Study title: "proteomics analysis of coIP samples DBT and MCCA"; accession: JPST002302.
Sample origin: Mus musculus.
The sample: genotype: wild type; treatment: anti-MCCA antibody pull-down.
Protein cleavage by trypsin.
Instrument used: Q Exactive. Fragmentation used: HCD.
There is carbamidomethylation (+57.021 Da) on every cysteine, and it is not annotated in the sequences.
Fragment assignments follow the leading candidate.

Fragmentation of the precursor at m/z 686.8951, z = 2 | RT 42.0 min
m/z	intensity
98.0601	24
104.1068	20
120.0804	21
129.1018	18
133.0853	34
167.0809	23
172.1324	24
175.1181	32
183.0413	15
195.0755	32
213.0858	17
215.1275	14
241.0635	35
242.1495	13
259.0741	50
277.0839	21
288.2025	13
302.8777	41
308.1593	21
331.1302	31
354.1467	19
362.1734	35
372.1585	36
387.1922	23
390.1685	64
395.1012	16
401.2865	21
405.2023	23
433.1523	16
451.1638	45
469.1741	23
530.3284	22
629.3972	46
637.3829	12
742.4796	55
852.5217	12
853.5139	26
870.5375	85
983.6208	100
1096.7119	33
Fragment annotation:
175.12 → y(1)
213.09 → b(2)-CH4SO
242.15 → internal LQ
259.07 → b(2)-H2O
277.08 → b(2)
288.20 → y(2)
362.17 → a(3)
372.16 → b(3)-H2O
390.17 → b(3)
401.29 → y(3)
530.33 → y(4)
629.40 → y(5)
742.48 → y(6)
852.52 → y(7)-H2O
853.51 → y(7)-NH3
870.54 → y(7)
983.62 → y(8)
1096.71 → y(9)
Suggested sequence: [Acetyl]-M[Oxidation]SLLQLVEILR
Reliability: fairly confident
Molecular formula: C61H109N15O18S; Error: -2.9 ppm; Matched intensity: 56%; Bonds covered: 9 of 10; Source protein: Unconventional myosin-Ic (Myo1c, Q9WTI7); Location: 606-616; Protein's organism: Mus musculus; Residues whose order the peaks leave open: M1-S2